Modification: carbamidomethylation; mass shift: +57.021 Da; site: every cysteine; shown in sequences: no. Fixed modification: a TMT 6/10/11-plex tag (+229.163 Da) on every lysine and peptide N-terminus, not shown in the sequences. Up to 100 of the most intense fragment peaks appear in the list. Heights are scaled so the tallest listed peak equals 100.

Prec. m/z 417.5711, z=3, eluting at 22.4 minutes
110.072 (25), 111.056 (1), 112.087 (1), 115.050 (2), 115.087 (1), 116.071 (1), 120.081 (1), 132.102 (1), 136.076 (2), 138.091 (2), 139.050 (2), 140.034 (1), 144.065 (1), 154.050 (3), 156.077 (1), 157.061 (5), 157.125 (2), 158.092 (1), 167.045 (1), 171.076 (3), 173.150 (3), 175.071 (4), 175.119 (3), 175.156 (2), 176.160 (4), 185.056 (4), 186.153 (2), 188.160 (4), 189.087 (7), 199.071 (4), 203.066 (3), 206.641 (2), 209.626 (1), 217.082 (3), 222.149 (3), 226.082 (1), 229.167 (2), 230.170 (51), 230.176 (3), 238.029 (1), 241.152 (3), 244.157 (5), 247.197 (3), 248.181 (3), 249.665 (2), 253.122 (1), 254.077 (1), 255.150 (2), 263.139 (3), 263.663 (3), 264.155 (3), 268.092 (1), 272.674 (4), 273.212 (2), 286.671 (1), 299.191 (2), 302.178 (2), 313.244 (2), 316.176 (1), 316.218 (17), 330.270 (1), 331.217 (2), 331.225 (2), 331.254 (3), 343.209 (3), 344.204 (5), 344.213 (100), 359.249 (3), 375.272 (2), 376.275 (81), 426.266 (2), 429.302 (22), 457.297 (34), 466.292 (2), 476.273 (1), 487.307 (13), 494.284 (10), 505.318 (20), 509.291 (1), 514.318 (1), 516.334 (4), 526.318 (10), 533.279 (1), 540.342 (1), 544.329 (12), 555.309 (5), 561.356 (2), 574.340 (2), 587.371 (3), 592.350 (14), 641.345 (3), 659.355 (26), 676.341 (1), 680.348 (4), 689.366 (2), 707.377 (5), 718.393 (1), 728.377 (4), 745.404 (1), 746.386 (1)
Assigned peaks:
376.28 y1 +K
505.32 y2 +E
592.35 y3 +S
707.38 y4 +D
344.21 b1 +N
457.30 b2 +L
544.33 b3 +S
659.36 b4 +D
746.39 b5 +S
359.25 y1-NH3
487.31 y2-H2O
244.16 y2-H2O²⁺
574.34 y3-H2O
689.37 y4-H2O
526.32 b3-H2O
641.35 b4-H2O
728.38 b5-H2O
316.22 a1
429.30 a2
516.33 a3
718.39 a5
175.07 int SD-CO
185.06 int SD-H2O
189.09 int SE-CO
199.07 int SE-H2O
203.07 int SD
217.08 int SE
230.17 whole tag
Assignment: NLSDSEK (confidence 0.99)
Mods: only the fixed ones
Chemical formula: C47[13C]8H93N11[15N]2O19
Share of listed intensity explained: 71%
Cleavages seen: 6 of 6
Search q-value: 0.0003
From protein: Transcription factor A, mitochondrial (TFAM, Q00059)
Location: 191-197
Taxon: Homo sapiens
Residues the ladder does not order: none

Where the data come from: Taxonomy: Homo sapiens. Sample details: run type: fraction series; material: cells; fraction: 2. Digestion enzyme: trypsin. The peptide ions were fragmented by HCD; the mass spectrometer was Q Exactive HF.